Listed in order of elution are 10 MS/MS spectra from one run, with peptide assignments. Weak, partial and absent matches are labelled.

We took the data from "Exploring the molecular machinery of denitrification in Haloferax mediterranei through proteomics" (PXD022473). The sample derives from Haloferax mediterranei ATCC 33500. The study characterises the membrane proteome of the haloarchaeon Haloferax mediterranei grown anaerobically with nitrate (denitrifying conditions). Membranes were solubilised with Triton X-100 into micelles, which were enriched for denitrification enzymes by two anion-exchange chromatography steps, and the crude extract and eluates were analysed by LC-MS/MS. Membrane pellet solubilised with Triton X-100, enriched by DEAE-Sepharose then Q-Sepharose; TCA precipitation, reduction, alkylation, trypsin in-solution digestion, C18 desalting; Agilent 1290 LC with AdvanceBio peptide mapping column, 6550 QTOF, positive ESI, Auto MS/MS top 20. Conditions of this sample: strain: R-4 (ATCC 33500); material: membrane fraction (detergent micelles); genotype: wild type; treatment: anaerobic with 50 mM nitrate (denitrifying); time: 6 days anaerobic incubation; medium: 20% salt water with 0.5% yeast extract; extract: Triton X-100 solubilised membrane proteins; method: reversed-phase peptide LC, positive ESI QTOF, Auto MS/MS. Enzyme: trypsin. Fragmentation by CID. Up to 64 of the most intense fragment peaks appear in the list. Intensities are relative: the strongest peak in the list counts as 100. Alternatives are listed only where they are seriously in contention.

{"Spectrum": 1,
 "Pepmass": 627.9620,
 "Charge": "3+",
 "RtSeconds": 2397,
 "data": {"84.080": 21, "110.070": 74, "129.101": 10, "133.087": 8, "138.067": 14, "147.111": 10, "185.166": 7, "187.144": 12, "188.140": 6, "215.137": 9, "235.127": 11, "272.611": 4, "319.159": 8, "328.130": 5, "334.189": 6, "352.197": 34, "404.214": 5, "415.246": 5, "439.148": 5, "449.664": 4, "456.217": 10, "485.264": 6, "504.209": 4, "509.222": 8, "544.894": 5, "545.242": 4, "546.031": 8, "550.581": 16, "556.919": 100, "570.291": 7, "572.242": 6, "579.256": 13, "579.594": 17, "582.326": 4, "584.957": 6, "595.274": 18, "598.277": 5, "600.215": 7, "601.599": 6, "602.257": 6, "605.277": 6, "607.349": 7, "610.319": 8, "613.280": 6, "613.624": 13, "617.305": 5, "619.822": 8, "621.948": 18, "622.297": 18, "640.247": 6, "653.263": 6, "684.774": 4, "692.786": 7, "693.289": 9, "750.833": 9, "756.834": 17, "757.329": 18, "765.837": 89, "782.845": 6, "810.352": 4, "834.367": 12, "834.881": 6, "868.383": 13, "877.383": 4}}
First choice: TLHPEDGSPIIVEHGDK plus a calcium ion in place of two protons (+37.947 Da), site not determined
Assignment confidence: 0.40
Fragment ions: imm. K-NH3 = 84.080; imm. H = 110.070; y1-H2O = 129.101; y1 = 147.111; a2 = 187.144; b2 = 215.137; y3 = 319.159; b3-H2O = 334.189; b3 = 352.197; y4 = 456.217; y11^2+ = 595.274; precursor-H2O^3+ = 621.948; y14-H2O^2+ = 756.834; y14-NH3^2+ = 757.329; y14^2+ = 765.837; y15^2+ = 834.367; b16^2+ = 868.383

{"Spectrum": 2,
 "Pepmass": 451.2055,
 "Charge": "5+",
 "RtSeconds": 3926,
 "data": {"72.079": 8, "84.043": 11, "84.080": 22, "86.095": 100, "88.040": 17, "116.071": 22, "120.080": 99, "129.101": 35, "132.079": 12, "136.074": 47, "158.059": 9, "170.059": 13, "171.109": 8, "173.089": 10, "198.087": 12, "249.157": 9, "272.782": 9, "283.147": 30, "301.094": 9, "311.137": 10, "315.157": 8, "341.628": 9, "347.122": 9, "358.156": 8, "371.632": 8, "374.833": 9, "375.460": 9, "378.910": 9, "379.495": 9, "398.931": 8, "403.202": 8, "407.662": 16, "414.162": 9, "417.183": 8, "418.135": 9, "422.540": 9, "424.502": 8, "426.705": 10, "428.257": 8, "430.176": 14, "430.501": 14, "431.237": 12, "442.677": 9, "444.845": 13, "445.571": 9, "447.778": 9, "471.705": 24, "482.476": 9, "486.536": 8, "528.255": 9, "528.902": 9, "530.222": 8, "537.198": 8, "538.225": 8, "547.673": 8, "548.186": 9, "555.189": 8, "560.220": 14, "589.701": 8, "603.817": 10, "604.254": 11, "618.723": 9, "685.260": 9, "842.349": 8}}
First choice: unknown

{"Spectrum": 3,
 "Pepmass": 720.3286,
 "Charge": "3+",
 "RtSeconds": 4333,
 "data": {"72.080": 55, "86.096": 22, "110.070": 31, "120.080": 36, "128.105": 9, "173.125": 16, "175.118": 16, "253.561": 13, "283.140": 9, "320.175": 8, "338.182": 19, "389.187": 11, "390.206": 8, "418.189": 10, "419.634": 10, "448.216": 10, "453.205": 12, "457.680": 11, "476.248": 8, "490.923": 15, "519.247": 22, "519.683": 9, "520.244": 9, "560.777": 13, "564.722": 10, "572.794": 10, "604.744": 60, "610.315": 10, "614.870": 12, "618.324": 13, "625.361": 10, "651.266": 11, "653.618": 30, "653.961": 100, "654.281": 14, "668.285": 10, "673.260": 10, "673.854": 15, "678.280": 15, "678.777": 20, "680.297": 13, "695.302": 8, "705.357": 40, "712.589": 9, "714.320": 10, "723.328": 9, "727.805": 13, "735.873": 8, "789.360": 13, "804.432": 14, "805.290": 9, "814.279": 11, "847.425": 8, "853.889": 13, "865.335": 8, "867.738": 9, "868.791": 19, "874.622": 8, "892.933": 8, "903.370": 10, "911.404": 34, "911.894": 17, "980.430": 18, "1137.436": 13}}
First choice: SLHDEFGDDVAFVSVTNER + a sodium ion in place of a proton (+21.982 Da) (site open)
Assignment confidence: 0.90
Fragment ions: imm. V = 72.080; imm. L/I = 86.096; imm. H = 110.070; imm. F = 120.080; a2 = 173.125; y1 = 175.118; b3-H2O = 320.175; b3 = 338.182; b4 = 453.205; y8^2+ = 476.248; y4 = 519.247; b9^2+ = 519.683; b11^2+ = 604.744; y5 = 618.324; y17^3+ = 653.618; b12^2+ = 678.280; b12^2+ isotope = 678.777; y6 = 705.357; precursor-H2O^3+ = 714.320; b13^2+ = 727.805; y14^2+ = 789.360; y7 = 804.432; y15^2+ = 853.889; y16^2+ = 911.404; b10 = 1137.436

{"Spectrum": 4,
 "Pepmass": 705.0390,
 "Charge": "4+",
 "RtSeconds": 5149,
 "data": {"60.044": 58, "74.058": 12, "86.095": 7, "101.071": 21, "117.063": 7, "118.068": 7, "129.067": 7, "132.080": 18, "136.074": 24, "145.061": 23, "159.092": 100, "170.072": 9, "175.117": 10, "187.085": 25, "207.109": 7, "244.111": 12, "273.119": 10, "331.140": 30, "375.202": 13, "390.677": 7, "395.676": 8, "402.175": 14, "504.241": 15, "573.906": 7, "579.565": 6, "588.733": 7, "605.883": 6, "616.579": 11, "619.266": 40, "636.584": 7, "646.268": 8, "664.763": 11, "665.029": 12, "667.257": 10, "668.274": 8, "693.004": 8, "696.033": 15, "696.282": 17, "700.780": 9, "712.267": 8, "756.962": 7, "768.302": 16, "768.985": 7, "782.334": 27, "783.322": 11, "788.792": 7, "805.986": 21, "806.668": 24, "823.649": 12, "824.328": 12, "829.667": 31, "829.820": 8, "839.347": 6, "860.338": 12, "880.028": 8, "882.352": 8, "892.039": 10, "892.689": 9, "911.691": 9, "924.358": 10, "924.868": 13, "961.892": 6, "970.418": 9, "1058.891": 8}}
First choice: SGWANSEYMDLIEQGQSTYDEAER, carrying a potassium ion in place of a proton (+37.956 Da) at an undetermined site
Assignment confidence: 0.40
Fragment ions: a1 = 60.044; imm. L/I = 86.095; imm. Q = 101.071; imm. Y = 136.074; b2 = 145.061; imm. W = 159.092; y1 = 175.117; y4-NH3^2+ = 244.111; internal-ANS = 273.119; b3 = 331.140; y3 = 375.202; b4 = 402.175; y4 = 504.241; y5 = 619.266; precursor-NH3^4+ = 700.780; y6 = 782.334; y16^2+ = 961.892; y8 = 970.418

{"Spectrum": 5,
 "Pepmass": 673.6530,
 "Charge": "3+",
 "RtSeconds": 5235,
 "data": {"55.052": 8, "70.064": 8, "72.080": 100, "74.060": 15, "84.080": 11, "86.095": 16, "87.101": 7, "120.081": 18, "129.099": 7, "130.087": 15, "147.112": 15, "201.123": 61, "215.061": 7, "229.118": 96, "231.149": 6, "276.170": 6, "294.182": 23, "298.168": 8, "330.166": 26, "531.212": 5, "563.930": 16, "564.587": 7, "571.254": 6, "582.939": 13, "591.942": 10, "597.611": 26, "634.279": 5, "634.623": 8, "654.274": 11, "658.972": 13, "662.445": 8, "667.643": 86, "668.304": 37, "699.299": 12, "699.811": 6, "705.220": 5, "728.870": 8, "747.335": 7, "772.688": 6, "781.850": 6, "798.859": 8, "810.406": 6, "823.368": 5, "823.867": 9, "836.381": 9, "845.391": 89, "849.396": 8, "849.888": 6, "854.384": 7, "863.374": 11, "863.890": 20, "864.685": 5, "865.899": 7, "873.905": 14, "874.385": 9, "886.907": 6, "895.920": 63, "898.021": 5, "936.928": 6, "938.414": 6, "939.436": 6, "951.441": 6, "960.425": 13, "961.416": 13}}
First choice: VETPVFTSVGNVVNDEFK and a calcium ion in place of two protons (+37.947 Da), position not fixed by the fragments
Assignment confidence: 0.35
Fragment ions: imm. P = 70.064; imm. V = 72.080; y1^2+ = 74.060; imm. K-NH3 = 84.080; imm. F = 120.081; y1-NH3 = 130.087; y1 = 147.112; a2 = 201.123; b2 = 229.118; y2-H2O = 276.170; y2 = 294.182; b3 = 330.166; y15^3+ = 563.930; y10-NH3^2+ = 571.254; y16^3+ = 597.611; precursor-H2O^3+ = 667.643; y13^2+ = 747.335; y15-H2O^2+ = 836.381; y15^2+ = 845.391; y16-H2O^2+ = 886.907; y16^2+ = 895.920; y17-H2O^2+ = 951.441; y17^2+ = 960.425

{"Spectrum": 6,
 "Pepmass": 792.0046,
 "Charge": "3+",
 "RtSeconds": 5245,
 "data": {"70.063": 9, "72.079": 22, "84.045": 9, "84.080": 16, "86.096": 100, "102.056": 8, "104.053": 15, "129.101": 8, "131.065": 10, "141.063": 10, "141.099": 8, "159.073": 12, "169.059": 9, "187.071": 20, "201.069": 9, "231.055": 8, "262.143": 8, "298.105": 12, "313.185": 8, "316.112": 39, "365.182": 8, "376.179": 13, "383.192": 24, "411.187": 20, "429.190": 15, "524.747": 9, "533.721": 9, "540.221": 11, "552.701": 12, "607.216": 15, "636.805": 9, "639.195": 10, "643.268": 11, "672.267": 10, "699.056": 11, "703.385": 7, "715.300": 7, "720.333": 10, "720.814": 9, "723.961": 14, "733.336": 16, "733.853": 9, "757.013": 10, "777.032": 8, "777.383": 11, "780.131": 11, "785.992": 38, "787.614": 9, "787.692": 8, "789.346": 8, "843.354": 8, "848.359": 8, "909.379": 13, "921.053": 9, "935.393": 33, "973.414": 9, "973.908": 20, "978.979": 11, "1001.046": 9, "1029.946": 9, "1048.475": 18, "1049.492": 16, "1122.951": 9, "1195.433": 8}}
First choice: EGEIEMDMQQILSDEEVNDK plus a sodium ion in place of a proton (+21.982 Da), site not determined
Assignment confidence: 0.90
Fragment ions: imm. V = 72.079; imm. E-H2O = 84.045; imm. K-NH3 = 84.080; imm. L/I = 86.096; a1 = 102.056; imm. M = 104.053; y1-H2O = 129.101; b2-H2O = 169.059; b2 = 187.071; y2 = 262.143; b3-H2O = 298.105; b3 = 316.112; y3 = 376.179; b4-H2O = 411.187; b4 = 429.190; y9^2+ = 524.747; b5-H2O = 540.221; y11-NH3^2+ = 636.805; y6 = 733.336; precursor-H2O^3+ = 785.992; y14^2+ = 843.354; y7 = 848.359; y8 = 935.393; y16^2+ = 973.414; y16^2+ isotope = 973.908; y17^2+ = 1029.946; y9 = 1048.475; b10-H2O = 1195.433

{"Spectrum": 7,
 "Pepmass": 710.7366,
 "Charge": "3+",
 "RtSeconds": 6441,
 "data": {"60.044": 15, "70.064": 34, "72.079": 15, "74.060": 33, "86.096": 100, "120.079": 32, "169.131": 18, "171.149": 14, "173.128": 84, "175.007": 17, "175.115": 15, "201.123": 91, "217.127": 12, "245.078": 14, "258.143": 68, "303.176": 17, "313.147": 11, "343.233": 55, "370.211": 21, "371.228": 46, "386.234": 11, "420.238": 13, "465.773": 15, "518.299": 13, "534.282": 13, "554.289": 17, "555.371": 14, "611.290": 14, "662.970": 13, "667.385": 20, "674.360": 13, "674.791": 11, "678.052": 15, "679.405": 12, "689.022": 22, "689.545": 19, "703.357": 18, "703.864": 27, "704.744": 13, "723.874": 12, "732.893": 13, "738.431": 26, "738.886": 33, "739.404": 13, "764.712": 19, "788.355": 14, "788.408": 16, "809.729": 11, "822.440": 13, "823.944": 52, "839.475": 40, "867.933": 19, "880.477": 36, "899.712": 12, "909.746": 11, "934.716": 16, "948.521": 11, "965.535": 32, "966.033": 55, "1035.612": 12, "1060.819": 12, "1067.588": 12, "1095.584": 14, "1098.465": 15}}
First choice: none found

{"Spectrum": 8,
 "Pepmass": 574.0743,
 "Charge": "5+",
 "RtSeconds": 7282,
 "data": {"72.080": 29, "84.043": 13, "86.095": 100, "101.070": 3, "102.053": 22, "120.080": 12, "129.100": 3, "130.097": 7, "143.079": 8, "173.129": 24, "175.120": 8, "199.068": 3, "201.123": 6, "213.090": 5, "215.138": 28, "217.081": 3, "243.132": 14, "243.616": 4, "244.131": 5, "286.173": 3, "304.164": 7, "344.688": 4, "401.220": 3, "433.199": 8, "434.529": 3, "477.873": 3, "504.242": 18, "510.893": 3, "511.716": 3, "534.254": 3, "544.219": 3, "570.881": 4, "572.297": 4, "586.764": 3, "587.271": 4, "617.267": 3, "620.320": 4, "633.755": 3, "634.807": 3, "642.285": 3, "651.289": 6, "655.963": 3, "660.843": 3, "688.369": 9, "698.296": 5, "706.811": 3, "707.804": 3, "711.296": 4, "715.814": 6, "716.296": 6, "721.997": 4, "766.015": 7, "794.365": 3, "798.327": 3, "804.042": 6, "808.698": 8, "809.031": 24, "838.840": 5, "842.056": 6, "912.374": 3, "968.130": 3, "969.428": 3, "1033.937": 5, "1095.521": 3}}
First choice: LETVESELHDIAVEEGEFLLAAEER and a calcium ion in place of two protons (+37.947 Da), position not fixed by the fragments
Assignment confidence: 0.90
Fragment ions: imm. V = 72.080; imm. E-H2O = 84.043; imm. L/I = 86.095; imm. F = 120.080; internal-TV-CO = 173.129; y1 = 175.120; internal-TV = 201.123; a2 = 215.138; internal-ES = 217.081; b2 = 243.132; y4-H2O^2+ = 243.616; y2 = 304.164; y6^2+ = 344.688; y7^2+ = 401.220; y3 = 433.199; y4 = 504.242; b5 = 572.297; y10^2+ = 586.764; y10^2+ isotope = 587.271; y11-H2O^2+ = 642.285; y11^2+ = 651.289; y17^3+ = 655.963; y6 = 688.369; y12-H2O^2+ = 706.811; y12^2+ = 715.814; y21^3+ = 808.698; y19-H2O^2+ = 1095.521

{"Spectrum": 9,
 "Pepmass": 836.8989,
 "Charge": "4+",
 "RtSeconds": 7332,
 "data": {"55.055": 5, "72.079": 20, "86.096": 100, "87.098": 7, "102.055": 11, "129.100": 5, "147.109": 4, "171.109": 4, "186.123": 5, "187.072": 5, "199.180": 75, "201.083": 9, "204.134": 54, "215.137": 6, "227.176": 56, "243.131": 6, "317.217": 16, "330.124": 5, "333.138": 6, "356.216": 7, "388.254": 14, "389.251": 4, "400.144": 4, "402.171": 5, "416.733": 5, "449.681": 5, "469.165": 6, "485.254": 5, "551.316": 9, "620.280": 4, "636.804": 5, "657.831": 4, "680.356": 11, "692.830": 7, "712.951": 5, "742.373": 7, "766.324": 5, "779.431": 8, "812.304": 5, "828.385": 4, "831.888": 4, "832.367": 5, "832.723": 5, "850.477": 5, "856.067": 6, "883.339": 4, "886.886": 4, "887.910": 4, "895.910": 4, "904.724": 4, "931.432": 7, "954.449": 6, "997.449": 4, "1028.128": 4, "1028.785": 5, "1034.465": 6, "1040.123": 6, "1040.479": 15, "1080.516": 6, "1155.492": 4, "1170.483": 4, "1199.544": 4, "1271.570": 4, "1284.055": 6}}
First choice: ILEEGEEARDELVAEAEDH(+15.99)IDDAVEYAIGK
Assignment confidence: 0.65
Fragment ions: imm. V = 72.079; imm. L/I = 86.096; imm. L/I isotope = 87.098; imm. E = 102.055; y1-H2O = 129.100; y2-H2O = 186.123; internal-EG = 187.072; a2 = 199.180; y2 = 204.134; internal-LE-CO = 215.137; b2 = 227.176; internal-LE = 243.131; y3 = 317.217; b3 = 356.216; y4 = 388.254; y8-H2O^2+ = 416.733; internal-AEDH(+15.99) = 469.165; b4 = 485.254; y5 = 551.316; y6 = 680.356; b12^2+ = 692.830; b13^2+ = 742.373; y7 = 779.431; b22^3+ = 832.367; y8 = 850.477; b23^3+ = 856.067; y16-H2O^2+ = 886.886; y16^2+ = 895.910; y17^2+ = 931.432; y28^3+ = 1040.123; y10 = 1080.516; b11 = 1271.570

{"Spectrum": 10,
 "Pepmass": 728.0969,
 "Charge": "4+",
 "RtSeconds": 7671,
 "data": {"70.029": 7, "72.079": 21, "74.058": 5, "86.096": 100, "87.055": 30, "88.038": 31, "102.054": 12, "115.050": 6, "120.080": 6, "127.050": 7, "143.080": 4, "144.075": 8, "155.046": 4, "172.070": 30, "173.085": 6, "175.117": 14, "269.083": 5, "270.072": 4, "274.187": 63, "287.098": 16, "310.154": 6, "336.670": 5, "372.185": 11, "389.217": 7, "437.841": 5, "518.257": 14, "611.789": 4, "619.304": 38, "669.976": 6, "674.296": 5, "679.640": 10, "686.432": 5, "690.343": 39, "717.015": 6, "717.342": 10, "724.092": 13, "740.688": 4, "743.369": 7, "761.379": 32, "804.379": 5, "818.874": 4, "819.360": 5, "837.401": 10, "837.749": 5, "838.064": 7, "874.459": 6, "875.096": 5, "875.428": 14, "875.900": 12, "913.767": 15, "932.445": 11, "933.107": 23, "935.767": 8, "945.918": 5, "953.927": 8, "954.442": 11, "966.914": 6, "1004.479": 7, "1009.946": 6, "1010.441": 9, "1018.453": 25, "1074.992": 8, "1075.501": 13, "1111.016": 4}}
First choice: NGDIDAAFVVGGWPVGAIEELAATEDVR, carrying a calcium ion in place of two protons (+37.947 Da) at an undetermined site
Assignment confidence: 0.40
Fragment ions: imm. V = 72.079; imm. L/I = 86.096; a1 = 87.055; imm. D = 88.038; imm. E = 102.054; internal-GG = 115.050; imm. F = 120.080; internal-AA = 143.080; a2 = 144.075; b2-NH3 = 155.046; b2 = 172.070; y1 = 175.117; b3-NH3 = 270.072; y2 = 274.187; b3 = 287.098; y5^2+ = 310.154; y6-H2O^2+ = 336.670; y3-NH3 = 372.185; y3 = 389.217; y4 = 518.257; y5 = 619.304; y6 = 690.343; y7-H2O = 743.369; y7 = 761.379; y15^2+ = 804.379; y8 = 874.459; y18-NH3^2+ = 945.918; y18^2+ = 954.442